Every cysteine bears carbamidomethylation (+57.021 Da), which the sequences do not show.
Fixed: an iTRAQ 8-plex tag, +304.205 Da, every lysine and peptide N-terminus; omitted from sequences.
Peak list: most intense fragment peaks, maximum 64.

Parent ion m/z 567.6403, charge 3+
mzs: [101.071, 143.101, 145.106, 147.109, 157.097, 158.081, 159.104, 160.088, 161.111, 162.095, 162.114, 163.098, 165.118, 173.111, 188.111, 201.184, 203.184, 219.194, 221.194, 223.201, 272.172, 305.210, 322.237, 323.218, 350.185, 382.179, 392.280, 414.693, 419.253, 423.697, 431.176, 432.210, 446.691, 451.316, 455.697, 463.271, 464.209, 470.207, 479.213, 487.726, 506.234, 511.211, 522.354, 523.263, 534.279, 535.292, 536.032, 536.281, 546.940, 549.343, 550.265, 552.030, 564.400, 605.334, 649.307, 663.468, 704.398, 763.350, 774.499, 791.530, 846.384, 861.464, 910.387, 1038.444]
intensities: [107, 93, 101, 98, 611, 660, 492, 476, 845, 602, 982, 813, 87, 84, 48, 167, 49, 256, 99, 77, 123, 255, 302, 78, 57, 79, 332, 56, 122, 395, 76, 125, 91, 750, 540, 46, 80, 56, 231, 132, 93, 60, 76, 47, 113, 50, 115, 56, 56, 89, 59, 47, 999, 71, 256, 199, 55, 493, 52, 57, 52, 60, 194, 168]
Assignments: 451.316 y1 +K; 564.400 y2 +I; 663.468 y3 +V; 791.530 y4 +Q; 419.253 b1 +N; 534.279 b2 +D; 649.307 b3 +D; 763.350 b4 +N; 910.387 b5 +M(ox); 1038.444 b6 +Q; 774.499 y4-NH3; 846.384 b5-CH4SO; 101.071 immonium Q; 305.210 cleaved tag
Best candidate: NDDNM(ox)QVIK, 0.99
Elemental formula: C57[13C]14H121N19[15N]2O24S
Calculated mass: 1699.9024 Da
Mass error: -2.0 ppm
Intensity explained: 27%
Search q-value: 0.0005
Protein match: UMP-CMP kinase (PTTT1_LOCUS30434, A0A8J9SBY4)
Neutral mass: 1699.899 Da
Residues whose order the peaks leave open: none

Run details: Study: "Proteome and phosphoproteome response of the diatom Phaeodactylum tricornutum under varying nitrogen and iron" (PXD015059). The sample comes from Phaeodactylum tricornutum. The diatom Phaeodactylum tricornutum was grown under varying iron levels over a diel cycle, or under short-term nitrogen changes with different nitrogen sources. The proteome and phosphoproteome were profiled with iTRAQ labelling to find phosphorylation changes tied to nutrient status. Conditions of this sample: material: cells. For digestion, trypsin was used. Instrument used: LTQ Orbitrap Velos.